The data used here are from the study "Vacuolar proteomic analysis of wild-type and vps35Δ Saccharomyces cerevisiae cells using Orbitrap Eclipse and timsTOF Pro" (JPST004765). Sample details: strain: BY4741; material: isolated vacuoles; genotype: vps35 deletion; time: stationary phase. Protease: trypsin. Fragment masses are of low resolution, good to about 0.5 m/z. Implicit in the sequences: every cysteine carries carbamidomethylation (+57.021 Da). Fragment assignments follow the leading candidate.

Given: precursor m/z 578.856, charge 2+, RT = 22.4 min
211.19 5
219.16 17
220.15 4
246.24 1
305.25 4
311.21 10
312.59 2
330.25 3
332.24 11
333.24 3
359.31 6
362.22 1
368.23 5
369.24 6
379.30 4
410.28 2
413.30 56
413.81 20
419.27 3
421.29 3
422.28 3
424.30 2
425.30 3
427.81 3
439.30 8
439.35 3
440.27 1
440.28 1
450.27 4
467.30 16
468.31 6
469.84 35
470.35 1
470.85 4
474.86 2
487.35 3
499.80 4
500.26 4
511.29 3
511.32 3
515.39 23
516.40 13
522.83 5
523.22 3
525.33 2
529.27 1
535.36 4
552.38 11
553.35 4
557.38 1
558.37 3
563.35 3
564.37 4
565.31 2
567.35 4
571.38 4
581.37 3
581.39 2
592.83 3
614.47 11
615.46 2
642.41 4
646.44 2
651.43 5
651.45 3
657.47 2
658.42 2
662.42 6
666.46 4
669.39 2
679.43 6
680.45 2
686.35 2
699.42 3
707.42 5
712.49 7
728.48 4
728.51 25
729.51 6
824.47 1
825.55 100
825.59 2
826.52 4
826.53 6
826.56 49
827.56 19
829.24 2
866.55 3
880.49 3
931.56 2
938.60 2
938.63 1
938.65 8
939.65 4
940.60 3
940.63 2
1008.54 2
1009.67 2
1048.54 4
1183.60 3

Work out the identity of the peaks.
y8	825.55
y8++	413.30
y9++	469.84
y7	728.51
y5	515.39
b2	219.16
b3	332.24
y6	614.47
y9	938.65
y7 iso1	729.51
y3	359.31
b6	642.41
y9 iso1	939.65
b7	699.42
y6 iso1	615.46
b5-H2O	525.33
y2	246.24

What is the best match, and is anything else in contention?
FALPNVGVLVK
Estimated confidence: firm, 99%
Runners-up: nothing close